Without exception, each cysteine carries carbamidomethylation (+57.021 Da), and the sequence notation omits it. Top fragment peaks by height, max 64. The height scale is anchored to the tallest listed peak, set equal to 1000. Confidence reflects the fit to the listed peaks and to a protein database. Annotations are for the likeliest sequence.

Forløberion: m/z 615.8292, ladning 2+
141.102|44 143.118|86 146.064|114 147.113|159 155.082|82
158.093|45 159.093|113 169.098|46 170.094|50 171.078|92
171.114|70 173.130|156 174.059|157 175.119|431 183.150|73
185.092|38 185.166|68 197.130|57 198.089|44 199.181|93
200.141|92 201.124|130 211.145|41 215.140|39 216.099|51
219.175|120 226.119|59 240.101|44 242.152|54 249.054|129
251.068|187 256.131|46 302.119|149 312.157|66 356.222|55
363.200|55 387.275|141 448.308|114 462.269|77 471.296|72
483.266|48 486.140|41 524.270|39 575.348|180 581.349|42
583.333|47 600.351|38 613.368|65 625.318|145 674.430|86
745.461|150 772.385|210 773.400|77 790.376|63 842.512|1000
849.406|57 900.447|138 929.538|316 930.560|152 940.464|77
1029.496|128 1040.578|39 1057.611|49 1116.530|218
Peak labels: 842.512 [y8], 175.119 [y1], 929.538 [y9], 575.348 [y5], 174.059 [b1], 745.461 [y7], 302.119 [b2], 146.064 [a1], 674.430 [y6], 462.269 [y4], 363.200 [y3], 1057.611 [y10], 256.131 [int SPA], 158.093 [y1-NH3], 1040.578 [y10-NH3]
Proposed sequence: [+42.0106]-MQSPAVLVTSR (confidence 99%)
Mods: acetylation on the N-terminus
Elemental formula: C52H91N15O17S
Error: +0.0 ppm
Intensity explained: 40%
Cleavages seen: 9 of 10
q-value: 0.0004
From protein: HCLS1-binding protein 3 (HS1BP3, Q53T59)
Measured neutral mass: 1229.644 Da

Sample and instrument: The sample is from Homo sapiens. Proteins were proteolysed with trypsin.